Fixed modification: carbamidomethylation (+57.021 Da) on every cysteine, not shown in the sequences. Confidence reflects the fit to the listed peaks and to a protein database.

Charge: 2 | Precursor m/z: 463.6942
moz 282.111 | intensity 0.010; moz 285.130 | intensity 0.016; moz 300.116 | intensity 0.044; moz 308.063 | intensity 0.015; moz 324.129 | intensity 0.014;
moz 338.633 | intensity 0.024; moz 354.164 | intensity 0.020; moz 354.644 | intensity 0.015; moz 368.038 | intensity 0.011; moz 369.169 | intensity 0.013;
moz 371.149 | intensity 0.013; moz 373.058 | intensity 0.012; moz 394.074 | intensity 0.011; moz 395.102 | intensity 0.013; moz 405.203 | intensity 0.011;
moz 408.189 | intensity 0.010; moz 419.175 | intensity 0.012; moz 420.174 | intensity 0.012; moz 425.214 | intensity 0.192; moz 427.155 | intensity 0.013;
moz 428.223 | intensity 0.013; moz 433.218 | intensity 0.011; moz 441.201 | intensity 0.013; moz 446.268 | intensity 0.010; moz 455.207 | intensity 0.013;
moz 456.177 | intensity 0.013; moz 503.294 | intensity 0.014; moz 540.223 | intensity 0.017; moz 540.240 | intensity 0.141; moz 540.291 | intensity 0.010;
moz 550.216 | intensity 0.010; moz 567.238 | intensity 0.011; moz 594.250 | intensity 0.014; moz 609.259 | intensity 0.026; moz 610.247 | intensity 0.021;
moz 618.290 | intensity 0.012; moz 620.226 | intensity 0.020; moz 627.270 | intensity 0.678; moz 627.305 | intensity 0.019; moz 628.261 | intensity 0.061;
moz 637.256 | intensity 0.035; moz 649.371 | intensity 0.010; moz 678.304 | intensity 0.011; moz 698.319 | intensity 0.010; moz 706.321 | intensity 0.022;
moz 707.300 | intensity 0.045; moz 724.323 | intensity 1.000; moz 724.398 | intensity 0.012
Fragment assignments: b3-18 at 282.111, b3 at 300.116, y3-17 at 408.189, y7^2 at 420.174, y3 at 425.214, y4 at 540.240, int. PSDYS at 550.216, y5-18 at 609.259, y5-17 at 610.247, y5 at 627.270, y6-18 at 706.321, y6-17 at 707.300, y6 at 724.323
ID: SDPSDYSR
Posterior probability: 99%
PTMs: none
Calculated monoisotopic mass: 925.3777 Da
Matched intensity: 80%
Protein match: Tryptophan--tRNA ligase (trpS, Q9AC05)
Taxon: Caulobacter vibrioides
Stretches of unproven order: Y6-R8

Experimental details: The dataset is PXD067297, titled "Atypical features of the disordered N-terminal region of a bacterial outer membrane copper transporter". The sample originates from Caulobacter vibrioides NA1000. The sample: strain: NA1000; medium: PYE. The digest was prepared with trypsin. The instrument in this experiment was timsTOF Pro.